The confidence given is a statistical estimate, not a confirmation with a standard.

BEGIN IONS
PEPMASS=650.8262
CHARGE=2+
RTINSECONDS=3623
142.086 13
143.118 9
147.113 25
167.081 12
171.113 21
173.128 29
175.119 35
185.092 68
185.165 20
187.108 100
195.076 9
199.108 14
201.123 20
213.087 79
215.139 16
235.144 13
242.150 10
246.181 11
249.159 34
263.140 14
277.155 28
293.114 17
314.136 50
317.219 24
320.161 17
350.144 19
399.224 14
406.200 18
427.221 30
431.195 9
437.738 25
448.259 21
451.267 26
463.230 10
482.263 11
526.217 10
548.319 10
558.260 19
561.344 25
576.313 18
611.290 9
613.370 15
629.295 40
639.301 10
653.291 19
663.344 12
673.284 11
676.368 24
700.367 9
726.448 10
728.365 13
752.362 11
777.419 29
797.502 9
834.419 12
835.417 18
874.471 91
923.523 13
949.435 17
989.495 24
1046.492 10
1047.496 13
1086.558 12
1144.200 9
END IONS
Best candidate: DVPDPTDLMAVK
ID confidence: 0.99
PTMs: none; Formula: C56H93N13O20S; Calculated mass: 1299.6381 Da; Taxon: Madurella mycetomatis
Fragment ions:
| m/z | ion |
|---|---|
| 147.113 | y(1) |
| 246.181 | y(2) |
| 317.219 | y(3) |
| 448.259 | y(4) |
| 561.344 | y(5) |
| 676.368 | y(6) |
| 777.419 | y(7) |
| 874.471 | y(8) |
| 437.738 | y(8)++ |
| 989.495 | y(9) |
| 1086.558 | y(10) |
| 187.108 | a(2) |
| 314.136 | int. DPT |
| 427.221 | int. PTDL |
| 431.195 | int. DLMA |
| 526.217 | int. PDPTD |
| 558.260 | int. PTDLM |
| 629.295 | int. PTDLMA |
| 639.301 | int. PDPTDL |

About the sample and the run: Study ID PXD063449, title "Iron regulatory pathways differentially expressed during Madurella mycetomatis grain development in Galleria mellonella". Organism(s): Madurella mycetomatis. Madurella mycetomatis grain formation was studied in a Galleria mellonella larval infection model by transcriptomics. Sample conditions: strain: MM55; material: mycelia; treatment: iron limitation; time: 7 days; medium: iron-deplete yeast nitrogen base with glucose and glutamine, pH 6.5; extract: SDS lysate, FASP tryptic digest. The protein sample was treated with trypsin for digestion. Run on Q Exactive, fragmented with HCD.